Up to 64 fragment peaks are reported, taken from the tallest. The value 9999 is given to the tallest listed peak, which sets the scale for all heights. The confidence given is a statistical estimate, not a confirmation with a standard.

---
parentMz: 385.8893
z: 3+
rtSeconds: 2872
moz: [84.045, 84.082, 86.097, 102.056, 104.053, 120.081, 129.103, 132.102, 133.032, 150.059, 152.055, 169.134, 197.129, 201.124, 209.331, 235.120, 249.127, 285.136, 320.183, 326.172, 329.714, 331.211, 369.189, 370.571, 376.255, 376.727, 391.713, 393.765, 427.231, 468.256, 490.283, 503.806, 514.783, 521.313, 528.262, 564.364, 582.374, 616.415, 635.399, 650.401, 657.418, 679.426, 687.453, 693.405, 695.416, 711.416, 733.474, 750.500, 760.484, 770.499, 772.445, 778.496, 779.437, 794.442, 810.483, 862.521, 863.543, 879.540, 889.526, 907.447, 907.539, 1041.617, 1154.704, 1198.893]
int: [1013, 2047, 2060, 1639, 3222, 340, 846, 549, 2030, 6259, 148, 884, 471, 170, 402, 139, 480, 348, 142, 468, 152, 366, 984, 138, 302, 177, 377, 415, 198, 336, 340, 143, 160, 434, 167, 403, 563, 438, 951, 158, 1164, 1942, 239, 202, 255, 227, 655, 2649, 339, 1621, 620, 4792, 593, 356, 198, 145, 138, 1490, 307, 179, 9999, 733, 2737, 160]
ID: KPRVTPVEVM
Estimated confidence: 0.99
Mods: none
Chemical formula: C51H90N14O14S
Mass error: -1.8 ppm
Share of listed intensity explained: 64%
Protein match: RNA polymerase II-associated factor 1 homolog (PAF1, Q8N7H5)
Location: 196-205
Organism: Homo sapiens
Order not fixed by the main ion series: K1-T5
Ions assigned:
- 907.539: b8
- 150.059: y1
- 778.496: b7
- 104.053: M immonium
- 750.500: a7
- 84.082: K-NH3 immonium
- 679.426: b6
- 102.056: E immonium
- 879.540: a8
- 84.045: E-H2O immonium
- 169.134: internal PV-CO
- 582.374: b5
- 249.127: y2
- 197.129: internal PV
- 326.172: internal PVE
- 564.364: b5-H2O
- 331.211: b6-H2O++
- 760.484: b7-H2O
- 889.526: b8-H2O
- 201.124: internal VT
- 650.401: internal PRVTPV
- 503.806: b9++
Probably co-isolated: RPDVAKRLSL/3 at m/z 385.57, with y1 132.102, b3 369.189, b4 468.256, y5 616.415, y6 687.453

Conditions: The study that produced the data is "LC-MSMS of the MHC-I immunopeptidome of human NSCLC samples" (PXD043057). This one is from Homo sapiens. Experimental condition: material: lung tumor tissue; clinical group: non-small cell lung carcinoma; extract: MHC class I immunoprecipitation (W6/32), eluted peptides. Sample preparation did not include digestion with a protease. Instrument | orbitrap.